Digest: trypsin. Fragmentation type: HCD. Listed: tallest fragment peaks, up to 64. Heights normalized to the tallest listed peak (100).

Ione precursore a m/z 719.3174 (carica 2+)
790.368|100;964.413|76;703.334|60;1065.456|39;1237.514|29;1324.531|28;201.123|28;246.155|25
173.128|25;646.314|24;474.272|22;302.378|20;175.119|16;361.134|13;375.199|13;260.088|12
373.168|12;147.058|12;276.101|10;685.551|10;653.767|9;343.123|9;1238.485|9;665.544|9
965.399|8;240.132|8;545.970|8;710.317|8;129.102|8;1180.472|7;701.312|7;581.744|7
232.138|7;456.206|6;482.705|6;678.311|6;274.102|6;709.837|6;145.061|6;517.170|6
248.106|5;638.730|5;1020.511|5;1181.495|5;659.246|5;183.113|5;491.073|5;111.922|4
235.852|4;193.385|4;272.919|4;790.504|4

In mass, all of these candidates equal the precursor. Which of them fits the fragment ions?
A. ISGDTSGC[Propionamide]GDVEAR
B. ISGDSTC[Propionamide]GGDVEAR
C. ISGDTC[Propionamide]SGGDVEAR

Option: C; peptide: ISGDTC[Propionamide]SGGDVEAR.

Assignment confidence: 90%
Interpreted peaks:
145.06,int. SG
173.13,a2
175.12,y1
183.11,b2-H2O
201.12,b2
240.13,b3-H2O
246.16,y2
248.11,int. TC[Propionamide]-CO
260.09,int. SGD
274.10,int. GDT
276.10,int. TC[Propionamide]
361.13,int. SGDT
373.17,b4
375.20,y3
456.21,b5-H2O
474.27,y4
482.71,y9²⁺
581.74,y11-H2O²⁺
646.31,y6
653.77,y13-H2O²⁺
703.33,y7
710.32,p-H2O²⁺
790.37,y8
964.41,y9
1065.46,y10
1180.47,y11
1181.50,y11 iso1
1237.51,y12
1324.53,y13